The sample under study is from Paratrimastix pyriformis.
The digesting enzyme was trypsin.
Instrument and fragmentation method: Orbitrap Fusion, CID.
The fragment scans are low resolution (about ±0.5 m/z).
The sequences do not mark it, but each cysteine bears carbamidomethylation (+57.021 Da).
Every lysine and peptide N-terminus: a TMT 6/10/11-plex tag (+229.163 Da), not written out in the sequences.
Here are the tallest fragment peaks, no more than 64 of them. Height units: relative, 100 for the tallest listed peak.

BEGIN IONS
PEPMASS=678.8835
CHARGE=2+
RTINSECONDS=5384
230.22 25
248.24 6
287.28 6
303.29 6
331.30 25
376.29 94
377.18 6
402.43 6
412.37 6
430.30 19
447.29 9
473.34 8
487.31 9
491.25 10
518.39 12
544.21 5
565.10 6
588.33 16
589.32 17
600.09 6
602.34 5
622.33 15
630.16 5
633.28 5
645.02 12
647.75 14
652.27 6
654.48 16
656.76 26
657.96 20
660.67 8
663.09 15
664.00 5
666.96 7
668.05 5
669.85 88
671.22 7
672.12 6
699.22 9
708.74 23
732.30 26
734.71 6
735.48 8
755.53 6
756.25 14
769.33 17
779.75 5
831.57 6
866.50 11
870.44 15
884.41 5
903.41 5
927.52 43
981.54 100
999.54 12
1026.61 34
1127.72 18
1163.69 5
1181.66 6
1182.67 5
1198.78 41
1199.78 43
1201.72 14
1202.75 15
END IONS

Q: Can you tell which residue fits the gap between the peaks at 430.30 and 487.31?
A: Subtraction gives 57.01, which matches the residue mass of glycine (G) (57.02).

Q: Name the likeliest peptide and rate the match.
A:
- TVGTFMDK, probability 99%

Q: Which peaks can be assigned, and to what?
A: 981.54 b7+, 376.29 y1+, 669.85 precursor-H2O++, 927.52 y6+, 1026.61 y7+, 331.30 b1+, 430.30 b2+, 769.33 y4+, 588.33 b4+, 622.33 y3+, 870.44 y5+, 866.50 b6+, 491.25 y2+, 487.31 b3+, 473.34 y2-H2O+, 735.48 b5+, 303.29 a1+, 377.18 y1+ 13C, 412.37 b2-H2O+, 402.43 a2+